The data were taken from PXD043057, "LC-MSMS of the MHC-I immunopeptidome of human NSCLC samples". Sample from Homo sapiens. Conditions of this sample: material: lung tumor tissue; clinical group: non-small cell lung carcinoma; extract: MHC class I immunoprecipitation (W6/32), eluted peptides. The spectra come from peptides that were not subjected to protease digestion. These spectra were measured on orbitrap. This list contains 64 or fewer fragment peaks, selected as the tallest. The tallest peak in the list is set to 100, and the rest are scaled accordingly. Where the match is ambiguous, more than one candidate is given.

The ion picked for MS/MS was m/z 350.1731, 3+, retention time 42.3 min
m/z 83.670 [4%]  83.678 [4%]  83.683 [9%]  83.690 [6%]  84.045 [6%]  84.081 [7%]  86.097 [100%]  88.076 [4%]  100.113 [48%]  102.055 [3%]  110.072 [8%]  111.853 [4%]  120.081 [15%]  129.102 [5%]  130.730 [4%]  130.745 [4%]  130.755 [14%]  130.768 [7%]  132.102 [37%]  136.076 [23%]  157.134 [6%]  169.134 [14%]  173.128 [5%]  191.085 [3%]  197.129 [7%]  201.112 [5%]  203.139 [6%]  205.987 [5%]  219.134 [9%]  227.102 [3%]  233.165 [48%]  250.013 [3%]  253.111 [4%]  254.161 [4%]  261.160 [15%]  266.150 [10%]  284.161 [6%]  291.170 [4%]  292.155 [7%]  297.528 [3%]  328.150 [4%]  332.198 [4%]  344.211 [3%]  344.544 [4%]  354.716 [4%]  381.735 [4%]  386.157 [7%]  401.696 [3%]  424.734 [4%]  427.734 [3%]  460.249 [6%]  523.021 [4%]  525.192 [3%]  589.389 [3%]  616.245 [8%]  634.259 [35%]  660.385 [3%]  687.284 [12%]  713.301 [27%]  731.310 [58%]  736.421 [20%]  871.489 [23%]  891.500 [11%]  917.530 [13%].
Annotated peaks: y1 +L (132.102), y2 +S (219.134), b4++ (253.111), b5 +E (634.259), b6 +P (731.310), b3-H2O (386.157), b5-H2O (616.245), b6-H2O (713.301), int PVS-H2O (266.150), int PVS (284.161), int TEP (328.150), immonium E-H2O (84.045), immonium L/I (86.097), immonium E (102.055), immonium H (110.072)
Assignment: HEHTEPVSL [98%]
Mods: none; Molecular formula: C45H69N13O16; Calculated monoisotopic mass: 1047.4985 Da; Error: -1.0 ppm; Backbone bonds with an ion: 5 of 8; Measured neutral mass: 1047.497 Da; Stretches of unproven order: H1-T4